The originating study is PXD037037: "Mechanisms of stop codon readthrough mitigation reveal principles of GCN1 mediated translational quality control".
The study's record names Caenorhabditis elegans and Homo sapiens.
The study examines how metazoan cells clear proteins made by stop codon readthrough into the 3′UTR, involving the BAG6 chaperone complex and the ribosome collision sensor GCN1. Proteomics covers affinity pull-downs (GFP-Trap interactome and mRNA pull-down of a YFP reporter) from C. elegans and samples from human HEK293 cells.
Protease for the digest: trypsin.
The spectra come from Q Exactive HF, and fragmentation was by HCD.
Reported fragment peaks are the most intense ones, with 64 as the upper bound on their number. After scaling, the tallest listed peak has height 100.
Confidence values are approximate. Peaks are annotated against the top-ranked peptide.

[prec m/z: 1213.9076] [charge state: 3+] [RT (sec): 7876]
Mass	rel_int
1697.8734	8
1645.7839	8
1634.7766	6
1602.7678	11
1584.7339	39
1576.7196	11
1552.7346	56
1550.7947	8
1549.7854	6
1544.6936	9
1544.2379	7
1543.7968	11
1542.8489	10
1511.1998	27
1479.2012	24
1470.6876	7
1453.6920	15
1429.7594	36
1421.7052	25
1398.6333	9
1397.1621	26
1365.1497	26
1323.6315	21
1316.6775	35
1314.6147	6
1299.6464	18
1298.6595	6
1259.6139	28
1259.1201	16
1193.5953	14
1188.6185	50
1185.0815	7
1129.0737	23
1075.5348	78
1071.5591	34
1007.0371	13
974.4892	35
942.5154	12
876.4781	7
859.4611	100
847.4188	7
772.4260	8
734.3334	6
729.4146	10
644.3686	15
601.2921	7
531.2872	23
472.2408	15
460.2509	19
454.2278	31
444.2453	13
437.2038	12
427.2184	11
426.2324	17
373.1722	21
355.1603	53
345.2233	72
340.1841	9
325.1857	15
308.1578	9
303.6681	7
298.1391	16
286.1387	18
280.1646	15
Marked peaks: 345.2233 [y(3)]; 460.2509 [y(4)]; 531.2872 [y(5)]; 644.3686 [y(6)]; 772.4260 [y(7)]; 859.4611 [y(8)]; 974.4892 [y(9)]; 1075.5348 [y(10)]; 1188.6185 [y(11)]; 1316.6775 [y(12)]; 1429.7594 [y(13)]; 1542.8489 [y(14)]; 942.5154 [y(17)^2]; 1007.0371 [y(18)^2]; 1071.5591 [y(19)^2]; 1129.0737 [y(20)^2]; 1193.5953 [y(21)^2]; 1259.1201 [y(22)^2]; 1323.6315 [y(23)^2]; 1397.1621 [y(24)^2]; 1453.6920 [y(25)^2]; 1511.1998 [y(26)^2]; 1584.7339 [y(27)^2]; 286.1387 [b(3)]; 373.1722 [b(4)]; 472.2408 [b(5)]; 734.3334 [b(7)]; 847.4188 [b(8)]; 1298.6595 [y(12)-H2O]; 1299.6464 [y(12)-NH3]; 1185.0815 [y(21)-NH3^2]; 1365.1497 [y(24)-CH4SO^2]; 1479.2012 [y(26)-CH4SO^2]; 1552.7346 [y(27)-CH4SO^2]; 355.1603 [b(4)-H2O]; 454.2278 [b(5)-H2O]; 601.2921 [b(6)-H2O]; 444.2453 [a(5)]; 1259.6139 [y(22)^2+i]
Assignment: GVESVFDIM(+15.99)EMEDEERNALLQLTDSQIADVAR (firm, 98%)
PTMs: oxidation on M9
Formula: C152H247N41O58S2
Calculated monoisotopic mass: 3638.7080 Da
Precursor mass error: -1.9 ppm
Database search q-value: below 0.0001
Protein match: U5 small nuclear ribonucleoprotein 200 kDa helicase (SNRNP200, O75643)
Position in protein: 1978-2009
Protein's organism: Homo sapiens
Precursor neutral mass: 3638.701 Da